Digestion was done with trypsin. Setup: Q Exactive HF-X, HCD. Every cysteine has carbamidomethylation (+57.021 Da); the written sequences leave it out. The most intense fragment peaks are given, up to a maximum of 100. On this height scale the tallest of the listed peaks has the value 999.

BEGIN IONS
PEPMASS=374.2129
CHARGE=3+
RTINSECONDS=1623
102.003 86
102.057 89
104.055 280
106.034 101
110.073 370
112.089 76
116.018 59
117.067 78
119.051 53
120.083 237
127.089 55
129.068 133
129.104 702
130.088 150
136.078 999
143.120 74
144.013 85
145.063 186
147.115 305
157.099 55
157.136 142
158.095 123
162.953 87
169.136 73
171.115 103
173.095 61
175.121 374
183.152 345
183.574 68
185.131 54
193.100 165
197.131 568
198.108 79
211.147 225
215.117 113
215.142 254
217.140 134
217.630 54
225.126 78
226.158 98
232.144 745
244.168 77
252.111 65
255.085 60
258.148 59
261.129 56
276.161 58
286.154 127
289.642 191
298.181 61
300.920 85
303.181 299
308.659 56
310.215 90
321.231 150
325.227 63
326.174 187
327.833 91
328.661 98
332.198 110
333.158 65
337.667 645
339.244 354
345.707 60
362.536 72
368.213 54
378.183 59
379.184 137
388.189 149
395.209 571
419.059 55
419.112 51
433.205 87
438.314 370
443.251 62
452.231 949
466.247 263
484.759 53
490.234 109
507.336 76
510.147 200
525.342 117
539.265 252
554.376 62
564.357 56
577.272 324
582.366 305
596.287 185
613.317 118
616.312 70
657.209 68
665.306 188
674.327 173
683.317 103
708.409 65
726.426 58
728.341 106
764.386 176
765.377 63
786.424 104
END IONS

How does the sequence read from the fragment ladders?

Neutral precursor mass: 1119.617 Da, from m/z 374.2129 at charge 3+.

y ladder (C-terminus first), start = water + proton (19.018):
y1 175.121: +156.103 = R
y2 232.144: +57.023 = G
y3 395.209: +163.065 = Y
y4 452.231: +57.022 = G
y5 539.265: +87.034 = S
y6 596.287: +57.022 = G
y7 683.317: +87.030 = S
The gap from the last y ion to the whole peptide (MH+) is 437.31, which corresponds to a gap that this step does not resolve

The b ions, taken from the N-terminus, build up from a proton (1.007):
b2 226.158: +225.151 = tentatively K + P, order unknown
b3 339.244: +113.086 = L/I
b4 438.314: +99.070 = V
b5 525.342: +87.028 = S
b6 582.366: +57.024 = G
b8 726.426: +144.060 = tentatively G + S, order unknown
Taking water and the last b ion from MH+ leaves 376.19 = a gap that this step does not resolve

These steps get as far as [225.151 Da]LVSGSGYGR, leaving the gaps open. L is written for L/I.

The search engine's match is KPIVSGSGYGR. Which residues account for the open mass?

225.151 = KP (calculated 225.148)
The whole peptide comes to 1119.604 Da, against 1119.617 measured.

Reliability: near certain, 99%
Marked peaks:
m/z 112.09: imm R-NH3
m/z 117.07: int SG-CO
m/z 136.08: imm Y
m/z 145.06: int SG
m/z 158.10: y1-NH3
m/z 175.12: y1
m/z 198.11: y3^2
m/z 211.15: b4-NH3^2
m/z 215.12: y2-NH3
m/z 226.16: b2
m/z 232.14: y2
m/z 261.13: y5-H2O^2
m/z 289.64: y6-H2O^2
m/z 310.22: int PIV
m/z 321.23: b3-H2O
m/z 333.16: y7-H2O^2
m/z 339.24: b3
m/z 368.21: prec-H2O^3
m/z 378.18: y3-NH3
m/z 395.21: y3
m/z 438.31: b4
m/z 452.23: y4
m/z 507.34: b5-H2O
m/z 525.34: b5
m/z 539.27: y5
m/z 554.38: a6
m/z 564.36: b6-H2O
m/z 582.37: b6
m/z 596.29: y6
m/z 665.31: y7-H2O
m/z 683.32: y7
m/z 708.41: b8-H2O
m/z 726.43: b8
m/z 764.39: y8-H2O